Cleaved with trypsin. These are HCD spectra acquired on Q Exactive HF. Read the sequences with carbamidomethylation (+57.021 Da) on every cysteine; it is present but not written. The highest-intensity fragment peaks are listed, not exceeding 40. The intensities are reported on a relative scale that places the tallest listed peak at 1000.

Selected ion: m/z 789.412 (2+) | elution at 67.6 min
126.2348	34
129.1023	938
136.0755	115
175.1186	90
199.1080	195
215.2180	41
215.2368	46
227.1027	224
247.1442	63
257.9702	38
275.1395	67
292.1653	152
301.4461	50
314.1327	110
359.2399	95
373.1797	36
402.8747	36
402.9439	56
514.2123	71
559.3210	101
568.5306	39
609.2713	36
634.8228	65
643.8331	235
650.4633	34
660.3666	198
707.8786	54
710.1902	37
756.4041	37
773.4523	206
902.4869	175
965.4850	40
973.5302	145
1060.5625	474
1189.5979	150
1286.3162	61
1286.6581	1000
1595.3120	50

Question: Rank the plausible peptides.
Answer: YKPESAELTAEAIR
Probability correct: 99%

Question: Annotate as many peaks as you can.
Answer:
mz,ion
136.0755,imm. Y
175.1186,y1
199.1080,internal PE-CO
227.1027,internal PE
275.1395,b2-NH3
292.1653,b2
314.1327,internal PES
359.2399,y3
514.2123,internal PESAE
559.3210,y5
634.8228,y12-H2O++
643.8331,y12++
660.3666,y6
707.8786,y13++
773.4523,y7
902.4869,y8
973.5302,y9
1060.5625,y10
1189.5979,y11
1286.6581,y12